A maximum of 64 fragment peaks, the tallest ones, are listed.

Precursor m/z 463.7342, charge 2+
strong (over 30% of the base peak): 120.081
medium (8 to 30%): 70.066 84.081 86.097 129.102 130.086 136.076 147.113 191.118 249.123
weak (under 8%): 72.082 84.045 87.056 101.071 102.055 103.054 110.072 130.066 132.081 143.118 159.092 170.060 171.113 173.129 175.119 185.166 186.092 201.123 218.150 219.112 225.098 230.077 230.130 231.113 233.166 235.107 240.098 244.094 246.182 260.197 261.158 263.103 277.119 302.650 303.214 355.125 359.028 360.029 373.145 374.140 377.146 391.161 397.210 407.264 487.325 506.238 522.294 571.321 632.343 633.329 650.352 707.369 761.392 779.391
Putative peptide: FEQDFLK (prob. 99%)
Modified residues: none
Molecular formula: C44H63N9O13
Calculated monoisotopic mass: 925.4545 Da
Error: -0.7 ppm
Source protein: ATP synthase subunit alpha (EmuJ_000720500, A0A068Y4E4)
Species: Echinococcus multilocularis
Measured neutral mass: 925.454 Da
Order taken from the database: none
Assigned peaks: 147.113 [y1+ +K]; 260.197 [y2+ +L]; 407.264 [y3+ +F]; 522.294 [y4+ +D]; 650.352 [y5+ +Q]; 779.391 [y6+ +E]; 277.119 [b2+ +FE]; 129.102 [y1-H2O+]; 130.086 [y1-NH3+]; 632.343 [y5-H2O+]; 633.329 [y5-NH3+]; 761.392 [y6-H2O+]; 249.123 [a2+]; 233.166 [internal FL-CO]; 235.107 [internal DF-CO]; 244.094 [internal QD]; 261.158 [internal FL]; 263.103 [internal DF]; 391.161 [internal QDF]; 84.045 [immonium E-H2O]; 84.081 [immonium K-NH3]; 86.097 [immonium L/I]; 101.071 [immonium Q]; 102.055 [immonium E]; 120.081 [immonium F]

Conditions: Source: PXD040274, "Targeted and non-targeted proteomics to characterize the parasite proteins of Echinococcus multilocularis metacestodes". The sample originates from Echinococcus multilocularis. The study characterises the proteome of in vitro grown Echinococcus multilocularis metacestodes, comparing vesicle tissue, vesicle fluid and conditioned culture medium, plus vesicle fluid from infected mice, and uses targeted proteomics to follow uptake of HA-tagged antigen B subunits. The sample: material: metacestode vesicle tissue; method: nanoLC C18, Q Exactive, data-dependent label-free. Proteolysis was carried out with trypsin. Fragmentation was carried out by HCD.